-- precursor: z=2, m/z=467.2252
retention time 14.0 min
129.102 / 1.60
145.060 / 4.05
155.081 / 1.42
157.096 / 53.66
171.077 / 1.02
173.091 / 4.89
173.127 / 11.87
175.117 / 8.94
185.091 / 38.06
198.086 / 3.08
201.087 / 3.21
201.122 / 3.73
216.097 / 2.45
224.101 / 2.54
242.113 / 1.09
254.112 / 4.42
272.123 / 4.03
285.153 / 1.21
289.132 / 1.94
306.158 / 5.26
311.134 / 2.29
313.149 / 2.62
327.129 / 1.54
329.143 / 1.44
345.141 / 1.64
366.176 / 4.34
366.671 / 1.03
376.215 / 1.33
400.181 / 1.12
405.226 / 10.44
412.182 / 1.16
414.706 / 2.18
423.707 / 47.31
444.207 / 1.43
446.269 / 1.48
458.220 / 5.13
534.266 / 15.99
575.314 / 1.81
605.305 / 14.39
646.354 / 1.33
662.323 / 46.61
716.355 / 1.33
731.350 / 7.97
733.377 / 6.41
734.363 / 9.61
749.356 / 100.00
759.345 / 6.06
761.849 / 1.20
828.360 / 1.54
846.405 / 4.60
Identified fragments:
m/z 175.117: y1 +R
m/z 306.158: y2 +M
m/z 405.226: y3 +V
m/z 534.266: y4 +E
m/z 605.305: y5 +A
m/z 662.323: y6 +G
m/z 749.356: y7 +S
m/z 846.405: y8 +P
m/z 423.707: y8++
m/z 185.091: b2 +SP
m/z 272.123: b3 +S
m/z 329.143: b4 +G
m/z 400.181: b5 +A
m/z 289.132: y2-NH3
m/z 731.350: y7-H2O
m/z 366.176: y7-H2O++
m/z 366.671: y7-NH3++
m/z 414.706: y8-H2O++
m/z 254.112: b3-H2O
m/z 311.134: b4-H2O
m/z 157.096: a2
m/z 458.220: p-H2O++
m/z 145.060: SG internal
m/z 173.091: AE-CO internal
m/z 198.086: SGA-H2O internal
m/z 201.087: AE internal
m/z 216.097: SGA internal
m/z 224.101: PSG-H2O internal
m/z 242.113: PSG internal
m/z 313.149: PSGA internal
m/z 345.141: SGAE internal
Peptide call: SPSGAEVMR (confident, 99%)
Monoisotopic mass: 932.4386 Da; Precursor error: -2.9 ppm; Bond coverage: 8 of 8; Observed mass: 932.436 Da; Order not fixed by the main ion series: none

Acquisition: The peptides result from digestion with trypsin. Precursors were fragmented using HCD; instrument: Orbitrap Exploris 480.